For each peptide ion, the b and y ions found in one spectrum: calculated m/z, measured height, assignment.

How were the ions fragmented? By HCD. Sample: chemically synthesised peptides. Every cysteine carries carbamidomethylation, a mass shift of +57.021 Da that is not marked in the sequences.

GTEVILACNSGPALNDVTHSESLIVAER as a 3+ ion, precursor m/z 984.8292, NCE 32
159.076 32 b2
175.119 32 y1
288.119 64 b3
304.162 13 y2
375.199 33 y3
387.187 100 b4
474.267 33 y4
500.271 43 b5
502.275 2 y9²⁺
570.804 9 y10²⁺
587.351 11 y5
613.356 9 b6
621.328 3 y11²⁺
684.393 8 b7
700.435 5 y6
785.397 6 y14²⁺
787.467 11 y7
841.939 22 y15²⁺
844.423 3 b8
877.458 3 y16²⁺
916.510 9 y8
925.984 35 y17²⁺
954.495 67 y18²⁺
998.011 35 y19²⁺
1003.542 30 y9
1045.498 4 b10
1055.032 30 y20²⁺
1127.026 14 b22²⁺
1135.047 31 y21²⁺
1140.601 19 y10
1170.566 64 y22²⁺
1227.108 63 y23²⁺
1241.648 19 y11
1283.650 17 y24²⁺
1340.717 22 y12
1389.684 3 b27²⁺
1455.744 8 y13
1569.787 30 y14
1682.871 4 y15
1753.908 3 y16
1850.961 1 y17
1949.939 1 b19
1995.014 1 y19

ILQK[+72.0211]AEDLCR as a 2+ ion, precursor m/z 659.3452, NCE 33
175.119 100 y1
227.175 81 b2
355.234 67 b3
555.350 31 b4
626.387 9 b5

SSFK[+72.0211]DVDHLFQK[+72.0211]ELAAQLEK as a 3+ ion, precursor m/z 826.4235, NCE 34
147.113 33 y1
175.071 24 b2
276.155 33 y2
389.239 51 y3
494.722 12 b8²⁺
517.298 35 y4
522.256 11 b4
551.311 5 y9²⁺
588.335 79 y5
637.283 10 b5
659.372 97 y6
736.351 5 b6
772.456 100 y7
788.886 18 b12²⁺
813.946 15 y13²⁺
851.378 5 b7
853.407 6 b13²⁺
871.460 13 y14²⁺
901.499 82 y8
920.994 13 y15²⁺
978.507 44 y16²⁺
988.437 33 b8
1078.565 38 y17²⁺
1101.521 37 b9
1101.615 49 y9
1152.099 9 y18²⁺
1195.616 7 y19²⁺
1229.674 27 y10
1248.589 42 b10
1376.648 35 b11
1489.826 13 y12
1705.807 8 b13

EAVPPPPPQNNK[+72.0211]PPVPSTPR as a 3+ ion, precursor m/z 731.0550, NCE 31
175.119 18 y1
201.087 49 b2
272.172 8 y2
279.156 2 y5²⁺
300.155 17 b3
328.690 1 y6²⁺
377.216 2 y7²⁺
425.743 49 y8²⁺
494.261 2 b5
525.801 10 y9²⁺
557.304 36 y5
591.314 1 b6
656.373 2 y6
753.425 22 y7
768.396 1 b14²⁺
800.926 14 y14²⁺
849.452 34 y15²⁺
850.478 100 y8
897.979 8 y16²⁺
913.478 2 b9
946.505 24 y17²⁺
1050.594 3 y9
1164.637 3 y10
1341.680 2 b12
1503.791 3 y13
1600.844 1 y14
1697.897 1 y15